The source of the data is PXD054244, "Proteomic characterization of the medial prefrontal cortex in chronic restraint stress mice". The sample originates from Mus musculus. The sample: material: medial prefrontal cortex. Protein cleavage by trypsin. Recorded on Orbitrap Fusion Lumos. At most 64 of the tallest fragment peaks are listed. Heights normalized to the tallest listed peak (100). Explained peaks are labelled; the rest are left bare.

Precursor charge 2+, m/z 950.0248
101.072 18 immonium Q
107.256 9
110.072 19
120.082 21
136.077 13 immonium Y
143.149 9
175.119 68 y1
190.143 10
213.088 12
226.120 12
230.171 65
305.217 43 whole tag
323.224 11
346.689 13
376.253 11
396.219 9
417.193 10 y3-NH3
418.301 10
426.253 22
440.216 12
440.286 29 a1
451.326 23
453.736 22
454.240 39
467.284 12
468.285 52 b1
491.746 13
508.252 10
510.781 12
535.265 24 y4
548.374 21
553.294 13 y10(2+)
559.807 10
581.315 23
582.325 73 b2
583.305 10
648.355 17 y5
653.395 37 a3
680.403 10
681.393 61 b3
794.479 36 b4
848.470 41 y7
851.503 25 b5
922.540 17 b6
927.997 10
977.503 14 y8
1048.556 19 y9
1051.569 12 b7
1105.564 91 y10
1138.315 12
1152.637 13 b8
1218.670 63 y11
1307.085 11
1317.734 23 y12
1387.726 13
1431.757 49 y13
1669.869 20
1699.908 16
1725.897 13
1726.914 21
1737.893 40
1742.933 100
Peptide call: (+304.21)-YNVLGAETVLTQMR
How sure: confident
Precursor mass error: +5.0 ppm; Matched intensity: 55%; Cleavages seen: 11 of 13; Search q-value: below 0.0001; Source protein: Heterogeneous nuclear ribonucleoprotein U-like protein 2 (Hnrnpul2, Q00PI9); Protein positions: 479-492; Measured neutral mass: 1898.035 Da